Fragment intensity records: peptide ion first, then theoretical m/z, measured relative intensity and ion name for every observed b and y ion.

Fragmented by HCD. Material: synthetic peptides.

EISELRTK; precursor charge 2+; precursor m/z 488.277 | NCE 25
147.1128	4	y1
243.1339	21	b2
248.1605	4	y2
323.6978	2	y5++
330.1660	2	b3
367.2138	34	y6++
404.2616	10	y3
423.7558	15	y7++
459.2086	2	b4
517.3456	22	y4
646.3882	12	y5
728.3937	2	b6
733.4203	100	y6
829.4414	3	b7
846.5043	2	y7

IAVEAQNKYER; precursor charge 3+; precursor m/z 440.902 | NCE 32
175.1190	38	y1
185.1284	54	b2
304.1616	18	y2
355.1850	6	y5++
419.2143	6	y6++
454.7329	84	y7++
467.2249	47	y3
519.2542	87	y8++
568.7884	86	y9++
595.3198	33	y4
604.3069	62	y10++
709.3628	77	y5
837.4213	50	y6
908.4584	100	y7
1037.5011	79	y8

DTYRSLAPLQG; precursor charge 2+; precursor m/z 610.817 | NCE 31
204.0979	30	y2
317.1819	2	y3
368.6848	1	b6++
404.2034	7	b7++
414.2347	20	y4
452.7298	16	b8++
485.2718	3	y5
509.2718	1	b9++
536.2463	3	b4
573.3011	1	b10++
623.2784	4	b5
736.3624	13	b6
807.3995	100	b7
904.4523	2	b8
1017.5364	40	b9

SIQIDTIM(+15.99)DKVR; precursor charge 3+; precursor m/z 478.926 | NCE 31
175.1190	67	y1
201.1234	58	b2
274.1874	17	y2
329.1819	17	b3
332.6760	17	y5++
389.2180	25	y6++
402.2823	33	y3
439.7419	58	y7++
497.2553	100	y8++
517.3093	25	y4
553.7974	58	y9++
617.8267	42	y10++
664.3447	42	y5
777.4287	17	y6
878.4764	17	y7
993.5034	50	y8

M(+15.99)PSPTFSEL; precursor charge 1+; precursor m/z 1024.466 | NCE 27
245.0954	26	b2
261.1445	2	y2
332.1275	15	b3
348.1765	3	y3
495.2449	8	y4
530.2279	16	b5
596.2926	1	y5
677.2963	17	b6
693.3454	100	y6
764.3284	10	b7
780.3774	22	y7
877.4302	11	y8
893.3710	14	b8

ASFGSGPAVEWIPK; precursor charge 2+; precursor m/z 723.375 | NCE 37
147.1128	14	y1
159.0764	8	b2
244.1656	100	y2
357.2496	9	y3
363.1663	3	b4
470.2686	6	y8++
543.3289	6	y4
672.3715	7	y5
771.4399	4	y6
842.4771	3	y7
939.5298	4	y8
996.5513	3	y9
1083.5834	2	y10
1140.6047	3	y11

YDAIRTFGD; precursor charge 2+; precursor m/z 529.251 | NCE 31
134.0448	11	y1
191.0663	15	y2
279.0975	59	b2
338.1347	3	y3
350.1347	19	b3
390.2060	2	y7++
595.2834	31	y5
619.3198	5	b5
708.3675	28	y6
720.3675	5	b6
779.4046	100	y7
867.4359	10	b7
894.4316	68	y8
924.4574	5	b8

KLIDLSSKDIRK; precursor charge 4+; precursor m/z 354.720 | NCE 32
147.1128	13	y1
208.6526	40	y3++
242.1863	13	b2
266.1661	3	y4++
303.2139	28	y2
330.2136	17	y5++
355.2704	25	b3
373.7296	30	y6++
416.2980	93	y3
417.2456	48	y7++
470.2973	38	b4
473.7876	12	y8++
531.3250	100	y4
583.3813	3	b5
587.8431	2	y10++
659.4199	20	y5
746.4519	17	y6
833.4839	20	y7
946.5680	2	y8

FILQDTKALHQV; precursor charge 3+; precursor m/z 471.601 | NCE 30
118.0863	4	y1
246.1448	29	y2
261.1598	29	b2
348.2136	3	y6++
374.2438	2	b3
383.2037	22	y3
398.7374	12	y7++
456.2509	7	y8++
496.2878	6	y4
520.2802	24	y9++
567.3250	17	y5
576.8222	100	y10++
584.3297	2	b10++
617.3293	1	b5
633.3643	16	y11++
695.4199	7	y6
796.4676	10	y7
911.4945	29	y8
1039.5531	5	y9

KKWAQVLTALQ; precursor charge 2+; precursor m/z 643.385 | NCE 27
147.0764	100	y1
257.1972	5	b2
260.1605	43	y2
331.1976	8	y3
427.7660	2	b7++
432.2453	7	y4
443.2765	4	b3
478.2898	4	b8++
513.8083	38	b9++
514.3137	17	b4
545.3293	6	y5
570.3504	39	b10++
642.3722	7	b5
644.3978	2	y6
741.4406	13	b6
854.5247	14	b7
955.5724	11	b8
1026.6095	35	b9
1139.6935	38	b10
1157.6677	2	y10

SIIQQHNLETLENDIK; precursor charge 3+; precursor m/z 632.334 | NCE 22
147.1128	2	y1
201.1234	23	b2
260.1969	5	y2
314.2074	7	b3
366.2003	2	y6++
411.2169	2	b7++
416.7242	5	y7++
442.2660	2	b4
467.7589	8	b8++
481.2455	1	y8++
489.2667	4	y4
532.2802	13	b9++
582.8040	7	b10++
618.3093	14	y5
639.3461	2	b11++
663.3384	5	y11++
727.3677	8	y12++
731.3934	9	y6
791.3970	23	y13++
818.4023	2	b14++
821.4265	3	b7
832.4411	26	y7
847.9390	100	y14++
934.5105	3	b8
961.4836	9	y8
1063.5531	4	b9
1164.6007	1	b10